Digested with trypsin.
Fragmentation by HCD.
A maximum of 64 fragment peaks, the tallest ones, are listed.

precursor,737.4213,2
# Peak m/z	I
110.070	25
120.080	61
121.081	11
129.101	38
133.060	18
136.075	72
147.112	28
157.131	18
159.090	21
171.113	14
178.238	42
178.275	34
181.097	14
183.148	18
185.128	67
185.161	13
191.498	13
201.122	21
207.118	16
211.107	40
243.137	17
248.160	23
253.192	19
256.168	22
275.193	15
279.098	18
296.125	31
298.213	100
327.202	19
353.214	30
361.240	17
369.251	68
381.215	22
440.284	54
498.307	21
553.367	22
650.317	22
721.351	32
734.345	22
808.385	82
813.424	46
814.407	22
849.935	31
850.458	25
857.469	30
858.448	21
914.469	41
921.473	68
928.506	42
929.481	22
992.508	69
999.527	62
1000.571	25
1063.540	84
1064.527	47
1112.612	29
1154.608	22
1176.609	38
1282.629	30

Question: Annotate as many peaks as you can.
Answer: 147.11 = y1 +K, 650.32 = y6, 721.35 = y7 +A, 808.39 = y8 +S, 921.47 = y9 +I, 992.51 = y10 +A, 1063.54 = y11 +A, 1176.61 = y12 +L, 185.13 = b2 +IA, 298.21 = b3 +I, 553.37 = b6 +LAA, 129.10 = y1-H2O, 201.12 = y2-NH3, 857.47 = y9-CH4SO, 928.51 = y10-CH4SO, 157.13 = a2, 369.25 = internal AILA

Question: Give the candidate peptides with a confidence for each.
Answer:
- IAILAAISAM[Oxidation]VDAAK (very high, 99%)

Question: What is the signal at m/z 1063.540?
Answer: m/z 1063.540 = y11; the last 11 residues (AAISAMVDAAK), charge 1+.